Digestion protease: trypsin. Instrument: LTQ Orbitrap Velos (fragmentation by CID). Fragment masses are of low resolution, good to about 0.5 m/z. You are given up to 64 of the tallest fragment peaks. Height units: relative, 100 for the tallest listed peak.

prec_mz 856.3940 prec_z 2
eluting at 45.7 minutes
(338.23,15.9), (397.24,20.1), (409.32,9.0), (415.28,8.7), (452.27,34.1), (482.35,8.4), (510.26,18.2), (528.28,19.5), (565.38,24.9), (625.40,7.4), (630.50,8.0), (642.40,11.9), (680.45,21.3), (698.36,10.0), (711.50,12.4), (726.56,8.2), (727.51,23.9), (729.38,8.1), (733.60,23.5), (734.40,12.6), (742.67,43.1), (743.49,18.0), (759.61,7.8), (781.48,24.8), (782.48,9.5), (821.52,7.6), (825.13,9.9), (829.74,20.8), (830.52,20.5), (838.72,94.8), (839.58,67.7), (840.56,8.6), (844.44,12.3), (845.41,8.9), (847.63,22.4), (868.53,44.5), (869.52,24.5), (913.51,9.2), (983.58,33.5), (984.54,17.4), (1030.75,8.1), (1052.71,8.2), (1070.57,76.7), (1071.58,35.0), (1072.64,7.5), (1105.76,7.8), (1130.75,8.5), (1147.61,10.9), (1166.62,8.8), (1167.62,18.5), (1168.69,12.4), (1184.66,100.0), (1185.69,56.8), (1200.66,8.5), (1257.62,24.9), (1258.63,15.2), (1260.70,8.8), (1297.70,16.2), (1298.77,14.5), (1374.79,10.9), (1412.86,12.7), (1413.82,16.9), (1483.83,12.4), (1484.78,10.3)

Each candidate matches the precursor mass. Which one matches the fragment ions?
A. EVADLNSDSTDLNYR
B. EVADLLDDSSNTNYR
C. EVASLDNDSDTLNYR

Candidate A.

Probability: 0.99
Assigned peaks: 338.23 = y2, 397.24 = b4-H2O, 415.28 = b4, 452.27 = y3, 510.26 = b5-H2O, 528.28 = b5, 565.38 = y4, 625.40 = b6-NH3, 642.40 = b6, 680.45 = y5, 711.50 = b7-H2O, 729.38 = b7, 742.67 = y13²⁺, 781.48 = y6, 782.48 = y6 M+1, 844.44 = b8, 847.63 = precursor-H2O²⁺, 868.53 = y7, 869.52 = y7 M+1, 913.51 = b9-H2O, 983.58 = y8, 984.54 = y8 M+1, 1070.57 = y9, 1071.58 = y9 M+1, 1147.61 = b11, 1166.62 = y10-H2O, 1167.62 = y10-NH3, 1168.69 = y10-NH3 M+1, 1184.66 = y10, 1185.69 = y10 M+1, 1260.70 = b12, 1297.70 = y11, 1298.77 = y11 M+1, 1374.79 = b13, 1412.86 = y12, 1483.83 = y13, 1484.78 = y13 M+1